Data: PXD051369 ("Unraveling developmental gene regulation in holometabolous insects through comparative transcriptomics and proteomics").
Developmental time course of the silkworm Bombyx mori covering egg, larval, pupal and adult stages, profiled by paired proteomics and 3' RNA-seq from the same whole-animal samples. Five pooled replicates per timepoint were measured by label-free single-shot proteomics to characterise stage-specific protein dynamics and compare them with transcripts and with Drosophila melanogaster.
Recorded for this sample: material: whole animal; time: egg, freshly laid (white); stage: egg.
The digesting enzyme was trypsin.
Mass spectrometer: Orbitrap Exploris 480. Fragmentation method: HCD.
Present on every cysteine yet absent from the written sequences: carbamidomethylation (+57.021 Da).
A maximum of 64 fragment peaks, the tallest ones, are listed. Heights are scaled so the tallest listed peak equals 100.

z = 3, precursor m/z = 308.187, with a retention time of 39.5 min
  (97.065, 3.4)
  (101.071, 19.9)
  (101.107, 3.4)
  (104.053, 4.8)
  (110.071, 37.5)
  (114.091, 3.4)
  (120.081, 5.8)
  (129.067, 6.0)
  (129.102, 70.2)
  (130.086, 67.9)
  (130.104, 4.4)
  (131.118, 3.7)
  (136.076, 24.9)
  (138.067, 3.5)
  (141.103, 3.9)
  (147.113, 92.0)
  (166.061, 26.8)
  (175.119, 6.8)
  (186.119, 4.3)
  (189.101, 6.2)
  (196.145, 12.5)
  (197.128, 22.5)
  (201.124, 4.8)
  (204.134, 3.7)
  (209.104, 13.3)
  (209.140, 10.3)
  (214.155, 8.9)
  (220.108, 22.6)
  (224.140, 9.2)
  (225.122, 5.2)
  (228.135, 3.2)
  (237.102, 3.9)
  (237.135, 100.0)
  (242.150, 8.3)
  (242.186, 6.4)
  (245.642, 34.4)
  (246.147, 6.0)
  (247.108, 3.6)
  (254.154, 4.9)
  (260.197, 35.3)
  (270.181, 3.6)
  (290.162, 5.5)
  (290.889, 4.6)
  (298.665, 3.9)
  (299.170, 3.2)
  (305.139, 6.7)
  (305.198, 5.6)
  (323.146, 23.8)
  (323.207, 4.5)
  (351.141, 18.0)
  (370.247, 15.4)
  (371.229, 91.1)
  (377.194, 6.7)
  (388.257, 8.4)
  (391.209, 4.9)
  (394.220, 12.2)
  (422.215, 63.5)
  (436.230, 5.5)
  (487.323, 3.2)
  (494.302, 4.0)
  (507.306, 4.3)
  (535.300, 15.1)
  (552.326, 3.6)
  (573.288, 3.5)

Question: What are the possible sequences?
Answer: VHANLQLK (confidence 0.99)

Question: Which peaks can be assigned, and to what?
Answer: 101.07 imm(Q) | 101.11 imm(K) | 110.07 imm(H) | 129.10 y1-H2O+ | 130.09 y1-NH3+ | 130.10 y1-H2O+ iso1 | 147.11 y1+ | 186.12 y3-NH3++ | 209.10 internal HA | 209.14 a2+ | 214.16 internal LQ-CO | 228.14 internal NL | 237.14 b2+ | 242.15 internal LQ | 242.19 y2-H2O+ | 260.20 y2+ | 290.16 b3-H2O+ | 299.17 internal ANL | 323.15 internal HAN | 370.25 y3-H2O+ | 371.23 y3-NH3+ | 388.26 y3+ | 394.22 a4+ | 422.22 b4+ | 436.23 internal HANL | 507.31 a5+ | 535.30 b5+

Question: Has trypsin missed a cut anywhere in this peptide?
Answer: No site was missed.

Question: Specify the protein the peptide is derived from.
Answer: Angiotensin-converting enzyme (A0A8R2LUS0), residues 285 to 292.

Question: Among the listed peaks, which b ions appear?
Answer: b2, b4 and b5.

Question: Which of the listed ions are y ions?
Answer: y1, y2 and y3.